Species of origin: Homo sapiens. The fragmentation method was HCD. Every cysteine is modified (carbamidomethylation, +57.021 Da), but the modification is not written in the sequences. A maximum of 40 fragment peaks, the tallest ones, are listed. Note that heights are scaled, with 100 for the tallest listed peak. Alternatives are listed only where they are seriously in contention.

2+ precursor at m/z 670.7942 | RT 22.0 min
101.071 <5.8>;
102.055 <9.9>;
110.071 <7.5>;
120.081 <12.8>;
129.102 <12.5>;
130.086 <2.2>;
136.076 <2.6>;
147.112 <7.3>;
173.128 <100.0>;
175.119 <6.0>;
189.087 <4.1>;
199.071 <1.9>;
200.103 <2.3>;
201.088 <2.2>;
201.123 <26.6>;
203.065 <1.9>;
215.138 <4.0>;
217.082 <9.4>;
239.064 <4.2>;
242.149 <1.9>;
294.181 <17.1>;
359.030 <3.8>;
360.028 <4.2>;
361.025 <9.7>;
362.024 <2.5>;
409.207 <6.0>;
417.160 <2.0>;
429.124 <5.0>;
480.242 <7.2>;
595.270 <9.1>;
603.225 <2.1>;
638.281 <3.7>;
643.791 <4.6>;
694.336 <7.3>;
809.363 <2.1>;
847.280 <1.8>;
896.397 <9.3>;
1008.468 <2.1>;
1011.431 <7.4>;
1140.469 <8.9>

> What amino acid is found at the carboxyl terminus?
Lysine, symbol K.

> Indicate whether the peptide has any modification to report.
No modifications to list.

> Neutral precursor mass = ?
Applying (m/z − 1.00728) × 2 yields 1339.574 Da.

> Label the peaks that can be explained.
102.055 imm E
120.081 imm F
129.102 y(1)-H2O
130.086 y(1)-NH3
147.112 y(1)
173.128 a(2)
201.123 b(2)
203.065 int DS
294.181 y(2)
409.207 y(3)
417.160 int DSDV
480.242 y(4)
595.270 y(5)
694.336 y(6)
809.363 y(7)
896.397 y(8)
1011.431 y(9)
1140.469 y(10)

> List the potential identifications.
SLEDSDVDADFK
Estimated confidence: high, 99%
Other contenders: -

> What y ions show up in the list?
y1, y2, y3, y4, y5, y6, y7, y8, y9 and y10.